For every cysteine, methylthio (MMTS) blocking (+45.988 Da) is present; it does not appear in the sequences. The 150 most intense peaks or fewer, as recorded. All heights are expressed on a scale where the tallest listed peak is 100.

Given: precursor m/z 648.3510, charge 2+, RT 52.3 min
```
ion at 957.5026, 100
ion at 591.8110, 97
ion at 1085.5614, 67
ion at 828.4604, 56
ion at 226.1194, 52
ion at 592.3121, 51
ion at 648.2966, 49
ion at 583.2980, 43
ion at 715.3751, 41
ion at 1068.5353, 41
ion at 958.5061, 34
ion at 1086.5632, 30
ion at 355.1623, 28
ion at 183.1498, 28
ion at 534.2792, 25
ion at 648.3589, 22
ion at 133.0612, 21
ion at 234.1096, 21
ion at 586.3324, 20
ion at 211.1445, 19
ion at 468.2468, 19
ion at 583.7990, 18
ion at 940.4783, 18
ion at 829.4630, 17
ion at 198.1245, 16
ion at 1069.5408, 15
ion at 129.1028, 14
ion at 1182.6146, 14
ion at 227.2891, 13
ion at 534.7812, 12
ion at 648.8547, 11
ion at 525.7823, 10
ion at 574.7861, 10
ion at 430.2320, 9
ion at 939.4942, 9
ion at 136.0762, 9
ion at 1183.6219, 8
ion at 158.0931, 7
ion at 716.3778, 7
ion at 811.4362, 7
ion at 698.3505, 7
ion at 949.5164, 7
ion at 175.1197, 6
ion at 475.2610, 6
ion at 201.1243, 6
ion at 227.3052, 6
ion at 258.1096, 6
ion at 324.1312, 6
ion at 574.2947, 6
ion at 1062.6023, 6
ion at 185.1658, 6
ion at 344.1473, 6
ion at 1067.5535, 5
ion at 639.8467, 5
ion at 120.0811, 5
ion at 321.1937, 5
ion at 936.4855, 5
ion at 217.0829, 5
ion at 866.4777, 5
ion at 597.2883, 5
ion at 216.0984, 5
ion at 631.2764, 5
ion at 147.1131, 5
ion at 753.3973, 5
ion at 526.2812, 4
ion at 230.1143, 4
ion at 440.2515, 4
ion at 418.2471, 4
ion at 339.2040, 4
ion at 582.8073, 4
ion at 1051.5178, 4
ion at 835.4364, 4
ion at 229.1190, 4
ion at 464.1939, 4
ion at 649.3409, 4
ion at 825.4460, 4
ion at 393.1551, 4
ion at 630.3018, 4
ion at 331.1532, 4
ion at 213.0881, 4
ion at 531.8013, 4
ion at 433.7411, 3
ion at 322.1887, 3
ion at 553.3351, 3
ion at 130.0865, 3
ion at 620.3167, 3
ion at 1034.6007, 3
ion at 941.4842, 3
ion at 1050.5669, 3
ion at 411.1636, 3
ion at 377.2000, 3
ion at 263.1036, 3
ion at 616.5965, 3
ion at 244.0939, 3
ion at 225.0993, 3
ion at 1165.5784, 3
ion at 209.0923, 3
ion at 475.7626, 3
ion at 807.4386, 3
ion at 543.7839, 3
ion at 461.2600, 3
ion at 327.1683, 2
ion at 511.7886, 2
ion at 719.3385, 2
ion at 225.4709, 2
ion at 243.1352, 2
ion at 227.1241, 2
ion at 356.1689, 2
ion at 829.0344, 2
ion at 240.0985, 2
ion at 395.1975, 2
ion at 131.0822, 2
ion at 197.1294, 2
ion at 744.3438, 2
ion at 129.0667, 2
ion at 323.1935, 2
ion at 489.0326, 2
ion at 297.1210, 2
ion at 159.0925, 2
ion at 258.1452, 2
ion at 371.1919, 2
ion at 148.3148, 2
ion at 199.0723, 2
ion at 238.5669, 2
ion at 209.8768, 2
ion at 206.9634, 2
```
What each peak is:
- y1, 133.0612
- y2, 234.1096
- y4, 430.2320
- y5, 586.3324
- y6, 715.3751
- y7, 828.4604
- y8, 957.5026
- y9, 1085.5614
- y10, 1182.6146
- y10^2, 591.8110
- b2, 211.1445
- b3, 339.2040
- b4, 468.2468
- b7, 866.4777
- b7^2, 433.7411
- b9, 1062.6023
- b9^2, 531.8013
- y2-18, 216.0984
- y2-17, 217.0829
- y6-17, 698.3505
- y7-17, 811.4362
- y8-18, 939.4942
- y8-17, 940.4783
- y9-18, 1067.5535
- y9-17, 1068.5353
- y9-18^2, 534.2792
- y10-17, 1165.5784
- y10-18^2, 582.8073
- y10-17^2, 583.2980
- b3-18, 321.1937
- a2, 183.1498
- a4, 440.2515
- a9, 1034.6007
- PV internal, 197.1294
- PQ-28 internal, 198.1245
- VT internal, 201.1243
- PQ internal, 226.1194
- QE-28 internal, 230.1143
- QE-18 internal, 240.0985
- EI internal, 243.1352
- QE internal, 258.1096
- PQE internal, 355.1623
- QEI internal, 371.1919
- PQEIE internal, 597.2883
- PQ internal iso1, 227.1241
- PQE internal iso1, 356.1689
- y9-18^2 iso1, 534.7812
- y10-17^2 iso1, 583.7990
- y10^2 iso1, 592.3121
- y6 iso1, 716.3778
- y7 iso1, 829.4630
- y8-17 iso1, 941.4842
- y8 iso1, 958.5061
- y9-17 iso1, 1069.5408
- y9 iso1, 1086.5632
- y10 iso1, 1183.6219
Sequences that fit:
1) LPQEIERPVTN | high
Mods: none
Monoisotopic mass: 1294.6881 Da
Bond coverage: 9 of 10
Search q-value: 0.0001
Termini: one end was not made by the enzyme
Residues whose order the peaks leave open: P8-V9

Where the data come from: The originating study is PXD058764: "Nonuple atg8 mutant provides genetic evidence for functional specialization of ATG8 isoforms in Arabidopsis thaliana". This one is from Arabidopsis thaliana. Recorded for this sample: strain: Col-0; material: seedlings, 7-day-old; extract: streptavidin pull-down of biotinylated proteins, on-bead trypsin digest. Proteins were proteolysed with trypsin. Mass spectrometer Orbitrap Exploris 480, fragmentation HCD.